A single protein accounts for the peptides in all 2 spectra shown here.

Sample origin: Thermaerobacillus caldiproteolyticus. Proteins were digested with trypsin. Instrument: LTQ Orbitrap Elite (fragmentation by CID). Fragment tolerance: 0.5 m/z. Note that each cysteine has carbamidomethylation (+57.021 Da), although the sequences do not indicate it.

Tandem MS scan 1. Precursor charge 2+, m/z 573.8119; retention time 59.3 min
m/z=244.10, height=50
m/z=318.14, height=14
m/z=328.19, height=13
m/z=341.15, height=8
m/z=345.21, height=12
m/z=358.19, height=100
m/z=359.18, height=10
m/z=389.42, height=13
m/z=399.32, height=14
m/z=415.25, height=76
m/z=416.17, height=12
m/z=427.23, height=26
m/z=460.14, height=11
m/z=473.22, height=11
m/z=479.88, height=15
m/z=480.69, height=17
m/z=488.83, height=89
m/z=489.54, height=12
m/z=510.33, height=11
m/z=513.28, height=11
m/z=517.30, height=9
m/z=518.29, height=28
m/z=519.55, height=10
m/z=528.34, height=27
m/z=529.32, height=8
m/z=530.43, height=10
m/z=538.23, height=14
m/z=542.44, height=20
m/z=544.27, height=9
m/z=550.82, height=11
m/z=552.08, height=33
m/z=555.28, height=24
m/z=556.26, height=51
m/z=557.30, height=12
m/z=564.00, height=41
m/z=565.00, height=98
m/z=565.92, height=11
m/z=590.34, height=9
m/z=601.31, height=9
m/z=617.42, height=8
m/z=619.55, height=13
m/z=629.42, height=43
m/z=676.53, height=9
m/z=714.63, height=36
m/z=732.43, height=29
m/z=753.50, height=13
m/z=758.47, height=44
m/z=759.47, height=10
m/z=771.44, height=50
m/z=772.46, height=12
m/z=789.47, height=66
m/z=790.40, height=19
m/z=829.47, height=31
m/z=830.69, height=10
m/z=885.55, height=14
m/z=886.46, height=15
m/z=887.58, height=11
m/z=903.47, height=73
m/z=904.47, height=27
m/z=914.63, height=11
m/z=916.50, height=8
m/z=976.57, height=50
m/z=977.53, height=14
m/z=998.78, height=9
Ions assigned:
  244.10 y(2)
  358.19 y(3)
  415.25 y(4)
  528.34 y(5)
  629.42 y(6)
  758.47 y(7)
  829.47 y(8)
  976.57 y(9)
  488.83 y(9)++
  318.14 b(3)
  518.29 b(5)
  732.43 b(7)
  789.47 b(8)
  903.47 b(9)
  601.31 b(6)-H2O
  771.44 b(8)-H2O
  885.55 b(9)-H2O
  886.46 b(9)-NH3
  565.00 prec-H2O++
  359.18 y(3) 13C
  416.17 y(4) 13C
  529.32 y(5) 13C
  759.47 y(7) 13C
  772.46 b(8)-H2O 13C
  790.40 b(8) 13C
  887.58 b(9)-NH3 13C
  904.47 b(9) 13C
  977.53 y(9) 13C
Putative peptide: AVFAETIGNPK (very strong)

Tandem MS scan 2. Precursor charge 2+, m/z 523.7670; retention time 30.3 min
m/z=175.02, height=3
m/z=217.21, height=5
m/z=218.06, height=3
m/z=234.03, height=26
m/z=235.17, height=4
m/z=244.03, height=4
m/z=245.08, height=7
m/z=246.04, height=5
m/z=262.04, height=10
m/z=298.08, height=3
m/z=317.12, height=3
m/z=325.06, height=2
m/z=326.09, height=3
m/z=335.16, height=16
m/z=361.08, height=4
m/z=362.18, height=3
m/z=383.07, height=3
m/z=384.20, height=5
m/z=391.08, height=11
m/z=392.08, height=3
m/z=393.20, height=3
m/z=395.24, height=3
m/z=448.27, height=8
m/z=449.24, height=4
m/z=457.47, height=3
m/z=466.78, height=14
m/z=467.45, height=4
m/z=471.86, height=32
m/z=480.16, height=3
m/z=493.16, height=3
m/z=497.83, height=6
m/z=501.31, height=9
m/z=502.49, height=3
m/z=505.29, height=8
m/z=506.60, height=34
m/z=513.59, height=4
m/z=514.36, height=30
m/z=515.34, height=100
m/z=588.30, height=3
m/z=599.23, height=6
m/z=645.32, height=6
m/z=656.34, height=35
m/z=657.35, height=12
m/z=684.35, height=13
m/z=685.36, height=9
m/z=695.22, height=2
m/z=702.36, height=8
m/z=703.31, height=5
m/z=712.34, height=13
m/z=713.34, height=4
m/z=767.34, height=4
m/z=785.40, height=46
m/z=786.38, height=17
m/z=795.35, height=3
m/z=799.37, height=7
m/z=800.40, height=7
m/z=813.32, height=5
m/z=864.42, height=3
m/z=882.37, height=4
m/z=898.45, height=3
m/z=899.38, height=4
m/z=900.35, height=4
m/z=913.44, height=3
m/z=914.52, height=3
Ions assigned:
  335.16 y(3)
  448.27 y(4)
  656.34 y(6)
  785.40 y(7)
  393.20 y(7)++
  466.78 y(8)++
  262.04 b(2)
  391.08 b(3)
  599.23 b(5)
  712.34 b(6)
  813.32 b(7)
  317.12 y(3)-H2O
  501.31 y(5)-H2O
  767.34 y(7)-H2O
  244.03 b(2)-H2O
  245.08 b(2)-NH3
  695.22 b(6)-NH3
  795.35 b(7)-H2O
  882.37 b(8)-H2O
  684.35 a(6)
  234.03 y(2) or a(2)
  392.08 b(3) 13C
  502.49 y(5)-H2O 13C
  657.35 y(6) 13C
  713.34 b(6) 13C
  786.38 y(7) 13C
Putative peptide: NFEHAITSK (very strong)

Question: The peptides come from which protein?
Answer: O-succinylhomoserine sulfhydrylase (HNR31_001906, A0A7V9Z6W7).

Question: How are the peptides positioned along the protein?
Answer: NFEHAITSK (141-149), AVFAETIGNPK (152-162).

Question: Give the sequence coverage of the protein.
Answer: Sequence coverage: 20/436 residues, 5%.